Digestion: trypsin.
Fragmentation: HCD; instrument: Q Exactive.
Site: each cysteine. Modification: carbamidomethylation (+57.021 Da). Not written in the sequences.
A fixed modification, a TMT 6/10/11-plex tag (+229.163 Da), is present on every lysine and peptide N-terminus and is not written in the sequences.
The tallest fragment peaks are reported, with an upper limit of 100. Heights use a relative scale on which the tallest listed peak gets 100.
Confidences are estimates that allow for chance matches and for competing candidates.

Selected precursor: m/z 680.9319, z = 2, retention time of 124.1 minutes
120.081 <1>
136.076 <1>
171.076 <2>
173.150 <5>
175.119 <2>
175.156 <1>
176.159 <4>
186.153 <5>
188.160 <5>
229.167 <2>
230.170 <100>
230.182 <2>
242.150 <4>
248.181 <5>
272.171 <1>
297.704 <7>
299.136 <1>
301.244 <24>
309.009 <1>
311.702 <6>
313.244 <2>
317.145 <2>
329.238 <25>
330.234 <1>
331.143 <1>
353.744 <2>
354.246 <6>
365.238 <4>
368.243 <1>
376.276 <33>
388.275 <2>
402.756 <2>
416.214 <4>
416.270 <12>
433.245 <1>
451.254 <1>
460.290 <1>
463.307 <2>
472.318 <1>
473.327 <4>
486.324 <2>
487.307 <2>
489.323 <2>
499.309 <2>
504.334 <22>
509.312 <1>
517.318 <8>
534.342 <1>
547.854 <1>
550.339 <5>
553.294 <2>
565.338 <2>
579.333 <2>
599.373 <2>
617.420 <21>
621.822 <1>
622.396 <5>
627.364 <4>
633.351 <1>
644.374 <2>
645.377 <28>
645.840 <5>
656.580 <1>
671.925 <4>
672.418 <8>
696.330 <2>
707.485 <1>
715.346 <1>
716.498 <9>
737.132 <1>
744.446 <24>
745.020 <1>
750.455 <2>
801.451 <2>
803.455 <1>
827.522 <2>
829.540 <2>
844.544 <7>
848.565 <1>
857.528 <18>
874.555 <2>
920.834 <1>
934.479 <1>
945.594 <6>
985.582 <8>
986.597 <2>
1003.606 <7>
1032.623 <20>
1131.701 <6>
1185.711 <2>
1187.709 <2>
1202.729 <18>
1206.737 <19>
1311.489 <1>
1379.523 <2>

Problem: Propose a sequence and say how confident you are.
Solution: VSTQVLQK, probability 99%

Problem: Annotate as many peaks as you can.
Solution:
m/z 230.170: intact tag
m/z 376.276: y(1)
m/z 645.377: b(4)
m/z 329.238: b(1)
m/z 301.244: a(1)
m/z 744.446: b(5)
m/z 504.334: y(2)
m/z 617.420: y(3)
m/z 1032.623: y(7)
m/z 857.528: b(6)
m/z 416.270: b(2)
m/z 517.318: b(3)
m/z 672.418: prec-NH3 2+
m/z 985.582: b(7)
m/z 844.544: y(5)
m/z 945.594: y(6)
m/z 242.150: internal-LQ
m/z 671.925: prec-H2O 2+
m/z 627.364: b(4)-H2O
m/z 416.214: internal-STQV
m/z 317.145: internal-STQ
m/z 489.323: a(3)
m/z 487.307: y(2)-NH3
m/z 827.522: y(5)-NH3
m/z 388.275: a(2)
m/z 486.324: y(2)-H2O
m/z 499.309: b(3)-H2O
m/z 829.540: a(6)
m/z 299.136: internal-STQ-H2O

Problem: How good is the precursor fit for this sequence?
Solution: Theoretical m/z 680.9318; mass error +0.1 ppm.

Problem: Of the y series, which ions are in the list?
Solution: y1, y2, y3, y5, y6 and y7.

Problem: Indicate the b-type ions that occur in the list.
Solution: b1, b2, b3, b4, b5, b6 and b7.

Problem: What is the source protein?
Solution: Dedicator of cytokinesis protein 8 (DOCK8, Q8NF50), residues 1349 to 1356.